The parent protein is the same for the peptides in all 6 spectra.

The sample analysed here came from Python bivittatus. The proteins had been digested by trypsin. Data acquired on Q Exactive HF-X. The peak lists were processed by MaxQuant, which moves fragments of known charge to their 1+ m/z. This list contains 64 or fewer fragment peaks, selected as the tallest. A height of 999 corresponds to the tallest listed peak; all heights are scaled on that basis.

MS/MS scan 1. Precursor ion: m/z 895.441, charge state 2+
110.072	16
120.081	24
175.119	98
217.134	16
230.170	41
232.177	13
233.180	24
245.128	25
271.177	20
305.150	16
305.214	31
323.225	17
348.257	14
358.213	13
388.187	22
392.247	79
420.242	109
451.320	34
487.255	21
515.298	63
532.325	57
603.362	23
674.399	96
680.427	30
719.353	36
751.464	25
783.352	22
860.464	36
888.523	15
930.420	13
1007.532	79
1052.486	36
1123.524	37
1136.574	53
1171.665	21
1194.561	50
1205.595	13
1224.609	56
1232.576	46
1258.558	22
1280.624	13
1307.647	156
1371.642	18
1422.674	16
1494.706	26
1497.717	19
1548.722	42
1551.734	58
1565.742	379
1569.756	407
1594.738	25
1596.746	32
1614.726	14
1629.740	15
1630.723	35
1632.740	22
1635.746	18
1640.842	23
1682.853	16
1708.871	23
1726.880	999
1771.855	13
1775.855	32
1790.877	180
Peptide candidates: {"[TMTpro]-DM[Oxidation]SEFGEAAPFLR": "almost certain"}
Assignments: y1 (175.119) | y4 (532.325) | y5 (603.362) | y6 (674.399) | y8 (860.464) | y9 (1007.532) | y10 (1136.574) | b1 (420.242) | b4 (783.352) | b5 (930.420) | b9 (1258.558) | y2-NH3 (271.177) | y4-NH3 (515.298) | y11-H2O (1205.595) | b4-CH4SO (719.353) | b7-CH4SO (1052.486) | b8-CH4SO (1123.524) | b9-CH4SO (1194.561) | a1 (392.247) | imm. F (120.081) | cleaved tag (305.214)

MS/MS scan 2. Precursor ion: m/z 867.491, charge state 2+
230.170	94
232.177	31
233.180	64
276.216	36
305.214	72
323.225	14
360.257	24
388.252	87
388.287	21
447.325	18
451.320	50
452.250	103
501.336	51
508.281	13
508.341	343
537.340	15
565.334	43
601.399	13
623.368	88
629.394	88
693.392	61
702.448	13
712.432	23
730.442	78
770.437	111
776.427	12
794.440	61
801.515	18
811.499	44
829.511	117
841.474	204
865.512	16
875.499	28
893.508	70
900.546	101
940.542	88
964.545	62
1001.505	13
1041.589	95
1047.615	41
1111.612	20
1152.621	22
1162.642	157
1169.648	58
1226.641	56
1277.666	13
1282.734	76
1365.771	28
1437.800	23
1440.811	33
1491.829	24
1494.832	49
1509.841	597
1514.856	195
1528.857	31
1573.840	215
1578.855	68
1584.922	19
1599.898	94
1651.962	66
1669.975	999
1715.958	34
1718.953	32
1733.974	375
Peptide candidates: {"[TMTpro]-M[Oxidation]LQTVAFDGK[TMTpro]": "almost certain"}
Assignments: y1 (451.320) | y2 (508.341) | y3 (623.368) | y4 (770.437) | y5 (841.474) | y6 (940.542) | y7 (1041.589) | y8 (1169.648) | y9 (1282.734) | b1 (452.250) | b2 (565.334) | b3 (693.392) | b4 (794.440) | b5 (893.508) | b6 (964.545) | b7 (1111.612) | b8 (1226.641) | y8-NH3 (1152.621) | b2-CH4SO (501.336) | b3-CH4SO (629.394) | b4-CH4SO (730.442) | b4-H2O (776.427) | b5-CH4SO (829.511) | b5-H2O (875.499) | b6-CH4SO (900.546) | b7-CH4SO (1047.615) | b8-CH4SO (1162.642) | a2 (537.340) | a5 (865.512) | prec (1733.974) | cleaved tag (305.214)

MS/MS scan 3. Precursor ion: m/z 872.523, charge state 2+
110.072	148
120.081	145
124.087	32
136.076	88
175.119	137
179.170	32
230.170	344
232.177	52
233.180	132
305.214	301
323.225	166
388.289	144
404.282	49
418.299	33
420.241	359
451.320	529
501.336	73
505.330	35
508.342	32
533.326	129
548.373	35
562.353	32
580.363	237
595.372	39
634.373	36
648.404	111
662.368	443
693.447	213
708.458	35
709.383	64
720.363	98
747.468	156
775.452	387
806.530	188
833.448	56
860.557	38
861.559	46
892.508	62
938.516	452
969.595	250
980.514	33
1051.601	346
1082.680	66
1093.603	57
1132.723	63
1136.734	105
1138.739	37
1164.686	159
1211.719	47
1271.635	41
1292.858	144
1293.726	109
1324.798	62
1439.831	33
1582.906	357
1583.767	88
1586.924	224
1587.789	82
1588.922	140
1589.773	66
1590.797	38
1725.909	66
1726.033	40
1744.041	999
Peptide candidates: {"[TMTpro]-DIEIYLLEK[TMTpro]": "almost certain"}
Assignments: y1 (451.320) | y2 (580.363) | y3 (693.447) | y4 (806.530) | y5 (969.595) | y6 (1082.680) | y7 (1211.719) | y8 (1324.798) | b1 (420.241) | b2 (533.326) | b3 (662.368) | b4 (775.452) | b5 (938.516) | b6 (1051.601) | b7 (1164.686) | b8 (1293.726) | y2-H2O (562.353) | a2 (505.330) | a3 (634.373) | prec (1744.041) | imm. Y (136.076) | cleaved tag (305.214)

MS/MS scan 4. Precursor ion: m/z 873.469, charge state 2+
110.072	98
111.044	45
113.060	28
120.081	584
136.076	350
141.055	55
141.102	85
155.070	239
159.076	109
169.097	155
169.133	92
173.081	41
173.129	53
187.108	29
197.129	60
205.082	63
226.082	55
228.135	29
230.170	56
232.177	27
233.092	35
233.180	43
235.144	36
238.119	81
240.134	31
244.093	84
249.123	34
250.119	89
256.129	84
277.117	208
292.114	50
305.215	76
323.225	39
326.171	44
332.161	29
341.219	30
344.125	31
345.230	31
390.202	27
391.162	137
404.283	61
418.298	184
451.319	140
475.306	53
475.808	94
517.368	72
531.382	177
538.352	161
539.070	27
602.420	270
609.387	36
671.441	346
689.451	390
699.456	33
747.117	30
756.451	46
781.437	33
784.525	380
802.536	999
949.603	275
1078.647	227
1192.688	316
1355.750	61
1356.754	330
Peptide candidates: {"[TMTpro]-LLASLFENYVSAD": "almost certain"}
Assignments: y2 (205.082) | y3 (292.114) | b1 (418.298) | b2 (531.382) | b3 (602.420) | b4 (689.451) | b5 (802.536) | b6 (949.603) | b7 (1078.647) | b8 (1192.688) | b9 (1355.750) | b4-H2O (671.441) | b5-H2O (784.525) | internal AS (159.076) | internal VS-H2O (169.097) | internal VS (187.108) | internal EN-H2O (226.082) | internal EN (244.093) | internal FE-CO (249.123) | internal FE (277.117) | internal LFE (390.202) | internal FEN (391.162) | imm. F (120.081) | imm. Y (136.076) | cleaved tag (305.215)

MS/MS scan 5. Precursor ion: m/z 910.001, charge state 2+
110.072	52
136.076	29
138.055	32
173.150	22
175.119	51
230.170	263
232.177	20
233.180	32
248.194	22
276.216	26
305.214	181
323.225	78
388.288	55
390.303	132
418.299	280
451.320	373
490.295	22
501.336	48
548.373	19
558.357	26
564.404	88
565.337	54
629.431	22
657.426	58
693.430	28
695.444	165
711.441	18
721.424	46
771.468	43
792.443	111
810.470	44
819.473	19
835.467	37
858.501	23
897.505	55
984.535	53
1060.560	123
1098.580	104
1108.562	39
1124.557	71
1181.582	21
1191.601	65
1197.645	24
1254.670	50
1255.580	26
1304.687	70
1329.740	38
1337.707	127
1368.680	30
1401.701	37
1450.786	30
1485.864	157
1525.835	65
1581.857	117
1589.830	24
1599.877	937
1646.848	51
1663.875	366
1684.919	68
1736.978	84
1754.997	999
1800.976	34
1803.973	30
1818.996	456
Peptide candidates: {"[TMTpro]-LM[Oxidation]GVNSSDMLK[TMTpro]": "almost certain"}
Assignments: y1 (451.320) | y2 (564.404) | y3 (695.444) | y4 (810.470) | y5 (897.505) | y6 (984.535) | y7 (1098.580) | y8 (1197.645) | y9 (1254.670) | y10 (1401.701) | b1 (418.299) | b2 (565.337) | b4 (721.424) | b5 (835.467) | b8 (1124.557) | b10 (1368.680) | y10-CH4SO (1337.707) | b2-CH4SO (501.336) | b3-CH4SO (558.357) | b4-CH4SO (657.426) | b5-CH4SO (771.468) | b6-CH4SO (858.501) | b8-CH4SO (1060.560) | b9-CH4SO (1191.601) | b10-CH4SO (1304.687) | a1 (390.303) | a4 (693.430) | prec (1818.996) | cleaved tag (305.214)

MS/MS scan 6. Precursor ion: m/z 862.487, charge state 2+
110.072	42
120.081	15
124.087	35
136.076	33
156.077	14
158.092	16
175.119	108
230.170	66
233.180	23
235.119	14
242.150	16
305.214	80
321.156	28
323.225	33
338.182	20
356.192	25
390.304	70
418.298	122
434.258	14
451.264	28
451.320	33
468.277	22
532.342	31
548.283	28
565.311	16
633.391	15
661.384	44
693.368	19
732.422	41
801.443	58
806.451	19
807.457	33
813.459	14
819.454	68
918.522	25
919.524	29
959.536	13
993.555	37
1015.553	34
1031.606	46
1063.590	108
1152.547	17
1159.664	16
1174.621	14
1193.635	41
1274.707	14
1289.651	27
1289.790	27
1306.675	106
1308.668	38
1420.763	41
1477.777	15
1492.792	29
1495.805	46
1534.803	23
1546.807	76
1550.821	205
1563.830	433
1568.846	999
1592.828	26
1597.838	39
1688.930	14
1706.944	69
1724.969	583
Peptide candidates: {"[TMTpro]-LNEASVLQNLYR": "almost certain"}
Assignments: y1 (175.119) | y2 (338.182) | y3 (451.264) | y4 (565.311) | y5 (693.368) | y6 (806.451) | y9 (1063.590) | y11 (1306.675) | b1 (418.298) | b2 (532.342) | b3 (661.384) | b4 (732.422) | b5 (819.454) | b6 (918.522) | b7 (1031.606) | b8 (1159.664) | y1-NH3 (158.092) | y2-NH3 (321.156) | y4-NH3 (548.283) | y10-H2O (1174.621) | y11-NH3 (1289.651) | b5-H2O (801.443) | a1 (390.304) | a3 (633.391) | internal LQN (356.192) | imm. Y (136.076) | cleaved tag (305.214) | b6 M+1 (919.524)

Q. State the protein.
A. Myosin heavy chain, cardiac muscle isoform isoform X3 (LOC103050634, A0A9F2QWV4).